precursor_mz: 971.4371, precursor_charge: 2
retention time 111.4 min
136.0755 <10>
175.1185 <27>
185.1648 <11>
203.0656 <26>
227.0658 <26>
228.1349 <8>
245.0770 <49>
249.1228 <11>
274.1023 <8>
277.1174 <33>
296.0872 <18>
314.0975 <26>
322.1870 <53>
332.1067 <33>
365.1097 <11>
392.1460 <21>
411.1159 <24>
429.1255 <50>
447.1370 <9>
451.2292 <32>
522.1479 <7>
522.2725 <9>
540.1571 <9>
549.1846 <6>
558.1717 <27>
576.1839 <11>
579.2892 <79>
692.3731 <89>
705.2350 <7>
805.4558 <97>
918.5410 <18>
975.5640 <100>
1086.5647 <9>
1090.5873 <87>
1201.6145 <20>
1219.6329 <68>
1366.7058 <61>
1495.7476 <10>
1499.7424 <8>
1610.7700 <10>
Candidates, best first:
  EDSDEFEDGIIIQEFR (prob. 0.99)
Calculated monoisotopic mass: 1940.8640 Da; Error: -2.2 ppm; Intensity explained: 89%; Cleavages seen: 14 of 15; Neutral mass: 1940.860 Da
Fragment assignments: 175.1185 is y(1) | 203.0656 is int(DS) | 227.0658 is b(2)-H2O | 245.0770 is b(2) | 249.1228 is int(EF-CO) | 277.1174 is int(EF) | 314.0975 is b(3)-H2O | 322.1870 is y(2) | 332.1067 is b(3) | 392.1460 is int(DEF) | 429.1255 is b(4)-H2O | 447.1370 is b(4) | 451.2292 is y(3) | 558.1717 is b(5)-H2O | 576.1839 is b(5) | 579.2892 is y(4) | 692.3731 is y(5) | 705.2350 is b(6)-H2O | 805.4558 is y(6) | 918.5410 is y(7) | 975.5640 is y(8) | 1090.5873 is y(9) | 1201.6145 is y(10)-H2O | 1219.6329 is y(10) | 1366.7058 is y(11) | 1495.7476 is y(12) | 1610.7700 is y(13)

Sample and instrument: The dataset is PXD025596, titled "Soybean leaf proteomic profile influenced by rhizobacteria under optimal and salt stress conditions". The sample is from Glycine max. Sample conditions: material: leaf; setting: growth chamber, vermiculite; time: 28 days after planting. Enzymatic digestion was performed using trypsin. Measurements were performed with Q Exactive HF as the instrument.